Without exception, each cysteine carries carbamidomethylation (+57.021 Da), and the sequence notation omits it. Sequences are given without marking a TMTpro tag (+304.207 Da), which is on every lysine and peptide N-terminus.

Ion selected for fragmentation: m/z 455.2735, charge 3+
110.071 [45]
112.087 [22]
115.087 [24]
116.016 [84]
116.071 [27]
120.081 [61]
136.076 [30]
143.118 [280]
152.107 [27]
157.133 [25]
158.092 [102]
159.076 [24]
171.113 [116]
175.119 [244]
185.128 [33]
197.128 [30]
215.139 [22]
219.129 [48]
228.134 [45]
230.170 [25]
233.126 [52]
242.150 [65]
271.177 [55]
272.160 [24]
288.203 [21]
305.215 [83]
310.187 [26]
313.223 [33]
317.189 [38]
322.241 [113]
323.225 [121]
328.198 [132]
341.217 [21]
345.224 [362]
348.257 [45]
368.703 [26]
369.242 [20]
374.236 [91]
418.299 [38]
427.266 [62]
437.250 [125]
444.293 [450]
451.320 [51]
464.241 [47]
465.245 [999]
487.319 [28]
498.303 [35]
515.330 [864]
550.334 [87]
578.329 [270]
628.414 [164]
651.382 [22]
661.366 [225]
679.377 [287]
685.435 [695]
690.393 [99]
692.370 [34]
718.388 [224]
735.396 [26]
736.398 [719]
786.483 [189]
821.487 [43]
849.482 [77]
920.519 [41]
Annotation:
mz,ion
175.12,y1 +R
288.20,y2 +L
345.22,y3 +G
444.29,y4 +V
515.33,y5 +A
628.41,y6 +L
685.44,y7 +G
786.48,y8 +T
465.25,b1 +C
578.33,b2 +L
679.38,b3 +T
736.40,b4 +G
849.48,b5 +L
920.52,b6 +A
158.09,y1-NH3
271.18,y2-NH3
328.20,y3-NH3
427.27,y4-NH3
498.30,y5-NH3
661.37,b3-H2O
718.39,b4-H2O
437.25,a1
550.33,a2
651.38,a3
821.49,a5
143.12,internal-GL-CO
157.13,internal-LA-CO
159.08,internal-TG
171.11,internal-GL
185.13,internal-LA
197.13,internal-LT-H2O
215.14,internal-LT
228.13,internal-AVG
242.15,internal-GLA
272.16,internal-LTG
341.22,internal-GLAV
112.09,immonium R-NH3
305.22,whole tag
Proposed sequence: CLTGLAVGLR, very strong, 99%
Modified residues: only the fixed ones
Explained intensity: 85%
Bonds covered: 9 of 9
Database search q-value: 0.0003

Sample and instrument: Source species: Rattus norvegicus. Experimental condition: material: hippocampus; time: aged (70 weeks old at start); tmt mix: ethanol gavage and water gavage rats; fraction: 15. Proteolysis was carried out with trypsin. The measurements were made on Q Exactive HF.